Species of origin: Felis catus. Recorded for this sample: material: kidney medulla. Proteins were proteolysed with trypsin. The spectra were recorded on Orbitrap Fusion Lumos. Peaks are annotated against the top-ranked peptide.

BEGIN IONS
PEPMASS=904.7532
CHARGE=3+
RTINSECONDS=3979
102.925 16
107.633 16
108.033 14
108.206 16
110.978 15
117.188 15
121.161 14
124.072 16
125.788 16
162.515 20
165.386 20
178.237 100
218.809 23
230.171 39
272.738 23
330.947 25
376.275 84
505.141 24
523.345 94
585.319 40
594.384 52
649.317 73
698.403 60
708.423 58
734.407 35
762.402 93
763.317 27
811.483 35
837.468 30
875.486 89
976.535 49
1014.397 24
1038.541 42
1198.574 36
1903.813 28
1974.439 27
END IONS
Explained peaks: y1 = 376.275; y2 = 523.345; y3 = 594.384; y4 = 708.423; y5 = 837.468; y7 = 1038.541; y8 = 1198.574; b4 = 649.317; b5 = 762.402; b6 = 875.486; b7 = 976.535; b4-CH4SO = 585.319; b5-CH4SO = 698.403; b6-CH4SO = 811.483; a5 = 734.407; whole tag = 230.171
Proposed sequence: [TMT6plex]-GM[Oxidation]SQLITM[Oxidation]SC[Carbamidomethyl]GSC[Carbamidomethyl]SNENAFK[TMT6plex] (99%)
Modifications: a TMT 6/10/11-plex tag on the N-terminus, oxidation on M2, oxidation on M8, carbamidomethylation on C10, carbamidomethylation on C13 and a TMT 6/10/11-plex tag on K20; Monoisotopic mass: 2711.2429 Da; Explained intensity: 65%; Backbone bonds with an ion: 11 of 19; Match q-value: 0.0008; From protein: 4-aminobutyrate aminotransferase, mitochondrial (ABAT, A0ABI7WPM3); Protein positions: 154-173; Taxon: Felis catus; Measured neutral mass: 2711.238 Da; Residues the ladder does not order: G1-Q4, M8-S12, S14-N15